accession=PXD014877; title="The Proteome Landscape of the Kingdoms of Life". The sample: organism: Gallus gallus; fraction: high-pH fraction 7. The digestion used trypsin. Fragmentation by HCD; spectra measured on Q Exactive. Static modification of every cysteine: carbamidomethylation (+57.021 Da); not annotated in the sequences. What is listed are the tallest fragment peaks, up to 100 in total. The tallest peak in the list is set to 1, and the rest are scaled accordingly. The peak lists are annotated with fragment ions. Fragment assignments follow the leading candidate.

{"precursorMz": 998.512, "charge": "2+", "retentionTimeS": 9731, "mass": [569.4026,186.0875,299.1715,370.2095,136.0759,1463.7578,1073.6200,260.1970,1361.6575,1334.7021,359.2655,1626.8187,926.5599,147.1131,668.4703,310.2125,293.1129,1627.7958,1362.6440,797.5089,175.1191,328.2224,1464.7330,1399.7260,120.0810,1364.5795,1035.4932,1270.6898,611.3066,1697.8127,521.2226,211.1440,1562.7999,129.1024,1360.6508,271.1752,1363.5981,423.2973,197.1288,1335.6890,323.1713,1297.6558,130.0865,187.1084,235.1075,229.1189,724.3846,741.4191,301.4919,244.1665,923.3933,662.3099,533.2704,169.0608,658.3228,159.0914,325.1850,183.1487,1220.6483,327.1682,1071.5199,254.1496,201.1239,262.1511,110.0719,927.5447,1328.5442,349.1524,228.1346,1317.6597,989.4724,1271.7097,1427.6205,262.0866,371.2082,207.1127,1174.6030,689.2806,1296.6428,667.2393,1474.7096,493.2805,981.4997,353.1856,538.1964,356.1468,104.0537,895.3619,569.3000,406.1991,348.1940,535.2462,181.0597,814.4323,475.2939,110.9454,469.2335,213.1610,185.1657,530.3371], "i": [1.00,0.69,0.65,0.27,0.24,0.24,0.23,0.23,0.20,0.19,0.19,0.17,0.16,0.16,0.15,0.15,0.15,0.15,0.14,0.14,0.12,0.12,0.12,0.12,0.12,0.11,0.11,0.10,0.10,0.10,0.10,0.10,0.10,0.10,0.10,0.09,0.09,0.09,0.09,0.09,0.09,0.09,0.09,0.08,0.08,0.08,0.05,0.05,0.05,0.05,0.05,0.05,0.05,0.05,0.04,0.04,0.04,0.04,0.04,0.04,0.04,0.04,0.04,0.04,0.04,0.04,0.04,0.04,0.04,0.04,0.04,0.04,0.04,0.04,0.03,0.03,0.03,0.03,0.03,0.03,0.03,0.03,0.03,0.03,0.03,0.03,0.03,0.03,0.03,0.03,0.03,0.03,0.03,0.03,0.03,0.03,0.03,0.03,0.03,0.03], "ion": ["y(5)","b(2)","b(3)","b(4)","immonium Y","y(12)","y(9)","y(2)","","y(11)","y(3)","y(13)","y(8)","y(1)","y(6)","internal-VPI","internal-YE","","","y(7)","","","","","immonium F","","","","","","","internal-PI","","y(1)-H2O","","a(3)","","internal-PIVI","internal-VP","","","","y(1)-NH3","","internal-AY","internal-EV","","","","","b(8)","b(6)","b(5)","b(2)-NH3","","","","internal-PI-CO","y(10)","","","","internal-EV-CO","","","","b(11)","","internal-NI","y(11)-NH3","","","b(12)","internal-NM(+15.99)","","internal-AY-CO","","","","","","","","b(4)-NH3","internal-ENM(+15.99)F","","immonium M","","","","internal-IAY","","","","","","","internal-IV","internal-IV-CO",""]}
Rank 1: ANIAYENM(+15.99)FEEVPIVIK, 99%
PTMs: oxidation on M8 | Molecular formula: C91H142N20O28S | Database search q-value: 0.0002 | Protein: Eukaryotic translation initiation factor 3 subunit H (EIF3H, Q5ZLE6) | Position in protein: 186-202 | Species: Gallus gallus | Measured neutral mass: 1995.009 Da | Order not fixed by the main ion series: A1-N2, P13-I14